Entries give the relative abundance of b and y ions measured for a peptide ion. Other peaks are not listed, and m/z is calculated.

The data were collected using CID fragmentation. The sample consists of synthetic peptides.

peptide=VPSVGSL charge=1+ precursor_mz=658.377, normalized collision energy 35
[
197.128:600 b2
219.134:400 y2
276.155:500 y3
284.160:3799 b3
375.224:1000 y4
383.229:3999 b4
440.250:3101 b5
462.256:1300 y5
527.282:10000 b6
559.309:9600 y6
]

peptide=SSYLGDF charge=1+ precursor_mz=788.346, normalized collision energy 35
[
281.113:400 y2
338.135:2500 y3
451.219:6699 y4
508.240:1899 b5
614.282:3501 y5
623.267:10000 b6
701.314:100 y6
]

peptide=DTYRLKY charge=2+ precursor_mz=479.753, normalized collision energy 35
[
182.081:3701 y1
217.082:1600 b2
268.627:1100 b4++
310.176:1200 y2
325.169:100 b5++
371.716:1300 y5++
380.145:3301 b3
389.216:2200 b6++
422.240:10000 y6++
423.260:800 y3
536.246:2000 b4
579.361:1300 y4
649.330:3999 b5
742.425:3301 y5
777.425:6699 b6
]

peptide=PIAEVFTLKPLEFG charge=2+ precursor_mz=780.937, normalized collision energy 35
[
282.181:323 b3
411.224:1936 b4
510.292:2903 b5
562.287:6450 y5
575.829:323 y10++
657.361:3547 b6
669.887:1290 b12++
675.869:645 y12++
690.382:10000 y6
743.421:4517 b13++
758.408:2581 b7
803.466:2581 y7
871.492:7417 b8
904.514:3547 y8
999.587:4517 b9
1051.582:10000 y9
1150.651:1936 y10
1209.724:1290 b11
1279.693:645 y11
1338.767:3872 b12
1350.730:1613 y12
]